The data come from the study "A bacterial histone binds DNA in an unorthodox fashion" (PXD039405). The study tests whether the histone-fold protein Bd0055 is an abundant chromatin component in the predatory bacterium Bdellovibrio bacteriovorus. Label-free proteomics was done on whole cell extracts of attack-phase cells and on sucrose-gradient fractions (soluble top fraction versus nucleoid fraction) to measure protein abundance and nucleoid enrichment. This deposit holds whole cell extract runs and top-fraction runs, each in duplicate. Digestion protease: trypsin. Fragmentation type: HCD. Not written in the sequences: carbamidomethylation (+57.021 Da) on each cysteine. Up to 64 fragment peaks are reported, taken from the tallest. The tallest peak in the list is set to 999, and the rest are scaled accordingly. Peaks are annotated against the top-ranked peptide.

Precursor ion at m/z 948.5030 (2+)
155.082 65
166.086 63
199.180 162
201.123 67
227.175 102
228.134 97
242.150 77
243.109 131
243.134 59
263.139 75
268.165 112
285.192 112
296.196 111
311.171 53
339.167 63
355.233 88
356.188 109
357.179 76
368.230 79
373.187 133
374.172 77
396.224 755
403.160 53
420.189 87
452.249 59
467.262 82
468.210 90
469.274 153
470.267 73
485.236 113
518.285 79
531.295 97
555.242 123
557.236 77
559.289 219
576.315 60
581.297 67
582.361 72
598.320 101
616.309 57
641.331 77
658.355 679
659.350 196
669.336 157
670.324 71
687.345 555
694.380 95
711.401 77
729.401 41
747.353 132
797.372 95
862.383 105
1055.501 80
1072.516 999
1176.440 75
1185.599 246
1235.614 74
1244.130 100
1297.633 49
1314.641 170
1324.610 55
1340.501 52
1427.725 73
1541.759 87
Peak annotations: 199.180 a2, 227.175 b2, 339.167 NLE-H2O internal, 355.233 b3, 357.179 NLE internal, 452.249 b4-NH3, 469.274 b4, 485.236 QNLE internal, 518.285 y4, 555.242 PIDND internal, 582.361 b5, 694.380 b6-NH3, 711.401 b6, 747.353 y6, 862.383 y7, 1072.516 y9, 1185.599 y10, 1314.641 y11, 1427.725 y12, 1541.759 y13
Peptide call: IIQNLEIPIDNDLEEK, 0.99
PTMs: none
Chemical formula: C83H138N20O30
Matched intensity: 35%
Bonds covered: 9 of 15
From protein: Uncharacterized FAD-dependent dehydrogenase (Bd1860, Q6MLZ3)
Position in protein: 4-19
Taxon: Bdellovibrio bacteriovorus
Neutral mass: 1894.991 Da
Residues the ladder does not order: P8-I9, N11-D12, L13-K16